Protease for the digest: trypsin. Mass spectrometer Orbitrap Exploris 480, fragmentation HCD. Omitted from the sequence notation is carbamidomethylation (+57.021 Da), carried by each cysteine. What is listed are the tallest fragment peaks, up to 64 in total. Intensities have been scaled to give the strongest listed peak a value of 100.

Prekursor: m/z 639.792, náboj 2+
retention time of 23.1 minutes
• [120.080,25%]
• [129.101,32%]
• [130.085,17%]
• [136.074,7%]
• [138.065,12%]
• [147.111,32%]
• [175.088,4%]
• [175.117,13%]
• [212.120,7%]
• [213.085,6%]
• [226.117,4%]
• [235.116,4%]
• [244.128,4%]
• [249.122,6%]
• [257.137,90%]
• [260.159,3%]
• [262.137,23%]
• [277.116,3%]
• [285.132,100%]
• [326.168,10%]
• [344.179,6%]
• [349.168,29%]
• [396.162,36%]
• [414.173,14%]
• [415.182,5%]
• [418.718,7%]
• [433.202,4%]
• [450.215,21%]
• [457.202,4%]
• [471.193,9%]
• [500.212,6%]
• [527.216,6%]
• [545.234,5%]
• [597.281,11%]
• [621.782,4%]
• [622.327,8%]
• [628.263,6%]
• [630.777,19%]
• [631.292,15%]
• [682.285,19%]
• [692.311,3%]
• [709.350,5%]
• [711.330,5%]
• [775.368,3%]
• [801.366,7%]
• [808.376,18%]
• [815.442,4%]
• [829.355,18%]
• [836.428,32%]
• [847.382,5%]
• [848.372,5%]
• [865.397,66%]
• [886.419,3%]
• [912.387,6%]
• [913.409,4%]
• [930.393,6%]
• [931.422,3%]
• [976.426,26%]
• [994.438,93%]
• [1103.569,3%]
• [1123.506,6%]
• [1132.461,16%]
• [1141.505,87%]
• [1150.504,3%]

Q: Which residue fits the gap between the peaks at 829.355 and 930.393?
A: The separation is 101.038, consistent with threonine (T) at residue mass 101.048.

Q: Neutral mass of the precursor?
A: The calculation (m/z − 1.00728) × 2 returns 1277.569 Da.

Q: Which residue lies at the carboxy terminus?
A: That is lysine (K).

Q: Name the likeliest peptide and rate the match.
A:
1. HFEGPNFTSDK, 99%

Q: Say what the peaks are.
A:
y1: 147.111
y2: 262.137
y3: 349.168
y4: 450.215
y5: 597.281
y6: 711.330
y7: 808.376
y8: 865.397
y8++: 433.202
y9: 994.438
y10: 1141.505
b2: 285.132
b3: 414.173
b4: 471.193
b6: 682.285
b7: 829.355
b7++: 415.182
b8: 930.393
b10: 1132.461
y1-H2O: 129.101
y1-NH3: 130.085
y2-H2O: 244.128
y8-H2O: 847.382
y8-NH3: 848.372
y9-H2O: 976.426
b3-H2O: 396.162
b8-H2O: 912.387
b9-H2O++: 500.212
a2: 257.137
a7: 801.366
parent-H2O++: 630.777
internal FT: 249.122
internal FE: 277.116
Imm-F: 120.080